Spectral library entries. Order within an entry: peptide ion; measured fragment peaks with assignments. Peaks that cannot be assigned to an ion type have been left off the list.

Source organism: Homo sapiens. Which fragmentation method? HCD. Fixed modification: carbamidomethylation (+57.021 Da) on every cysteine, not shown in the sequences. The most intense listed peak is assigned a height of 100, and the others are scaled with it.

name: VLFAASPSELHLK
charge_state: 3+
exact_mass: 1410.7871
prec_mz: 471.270
#mass	height	annotation
110.071	9	immonium H
115.086	7	int AA-CO
120.081	100	immonium F
129.102	9	y1-H2O
130.086	8	y1-NH3
131.081	4	int AS-CO
143.081	7	int AA
147.113	10	y1
157.097	5	int SP-CO
159.077	7	int AS
185.091	6	int SP
185.165	62	a2
191.118	40	int FA-CO
213.159	29	b2
219.112	43	int FA
223.155	5	int LH-CO
230.113	4	int AAS
233.165	14	int LF-CO
251.150	9	int LH
260.196	7	y2
261.160	10	int LF
290.149	15	int FAA
314.134	3	int PSE
332.196	3	int LFA
364.233	3	int LHL
377.181	4	int FAAS
379.244	2	y3-H2O
397.255	17	y3
412.238	2	y7²⁺
427.218	5	int PSEL
493.275	3	int ELHL
510.339	9	y4
564.278	9	int PSELH
639.381	4	y5
677.365	7	int PSELHL
726.413	15	y6
823.465	28	y7
892.486	3	y8-H2O
910.497	13	y8
981.536	14	y9
1052.575	6	y10
Assignment confidence: 99%

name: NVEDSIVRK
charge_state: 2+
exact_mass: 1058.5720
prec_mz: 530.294
#mass	height	annotation
129.102	2	y1-H2O
130.086	1	y1-NH3
147.113	3	y1
186.124	91	a2
197.092	3	b2-NH3
201.123	2	int SI
214.118	32	b2
229.118	2	int VE
301.702	1	y5²⁺
303.213	5	y2
326.135	2	b3-NH3
343.161	7	b3
359.216	1	y6²⁺
402.281	6	y3
414.732	7	y7-H2O²⁺
423.737	9	y7²⁺
441.162	1	b4-NH3
458.189	2	b4
473.271	12	y8²⁺
515.366	5	y4
521.292	2	precursor-H2O²⁺
521.781	14	precursor-NH3²⁺
584.386	1	y5-H2O
602.398	26	y5
699.415	3	y6-H2O
717.424	34	y6
828.456	11	y7-H2O
846.467	100	y7
913.478	2	b8
945.532	3	y8
Assignment confidence: 99%

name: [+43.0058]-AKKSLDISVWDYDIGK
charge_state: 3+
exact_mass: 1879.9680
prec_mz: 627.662
#mass	height	annotation
129.102	10	y1-H2O
136.076	18	immonium Y
147.112	12	y1
159.091	49	immonium W
159.112	15	y3²⁺
186.123	4	b3²⁺
201.123	6	int SL
204.133	25	y2
302.113	11	int WD
317.217	22	y3
394.123	16	int DYD
432.244	10	y4
434.747	10	b8-H2O²⁺
440.196	28	y7-NH3²⁺
580.202	20	int WDYD
595.307	29	y5
686.380	79	b6
710.329	58	y6
799.465	24	b7
868.486	69	b8-H2O
886.495	53	b8
896.410	100	y7
957.566	25	a9
985.560	42	b9
995.476	20	y8
1082.512	13	y9
Assignment confidence: 99%

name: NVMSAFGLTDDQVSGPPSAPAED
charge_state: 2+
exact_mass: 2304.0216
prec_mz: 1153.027
#mass	height	annotation
141.103	8	int AP-CO
169.099	16	int AP
186.125	3	a2
201.089	5	int AE
214.121	5	b2
245.079	17	y2-H2O
263.090	5	y2
298.142	19	int PAE
334.127	4	y3
345.160	4	b3
431.181	100	y4
485.221	3	b5-H2O
502.218	11	y5
503.231	3	b5
650.308	3	b6
686.309	8	y7
690.302	3	b7-NH3
783.358	38	y8
820.417	4	b8
840.382	11	y9
Assignment confidence: 99%

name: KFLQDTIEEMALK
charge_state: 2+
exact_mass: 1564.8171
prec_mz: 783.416
#mass	height	annotation
101.071	9	immonium Q
102.055	7	immonium E
104.053	21	immonium M
120.081	32	immonium F
129.102	100	y1-H2O
130.086	19	y1-NH3
147.113	41	y1
242.150	9	int LQ
258.160	6	b2-H2O
259.092	6	int EE
260.197	22	y2
276.171	15	b2
331.234	15	y3
371.244	8	b3-H2O
389.255	11	b3
462.273	14	y4
552.782	8	b9²⁺
591.318	9	y5
632.338	10	b5
720.358	9	y6
774.409	6	precursor-H2O²⁺
774.902	18	precursor-NH3²⁺
833.443	7	y7
934.493	16	y8
975.511	7	b8
1049.518	25	y9
1104.557	23	b9
1177.576	21	y10
1235.601	8	b10
1290.663	34	y11
1306.635	17	b11
1419.717	8	b12
1437.726	19	y12
Assignment confidence: 99%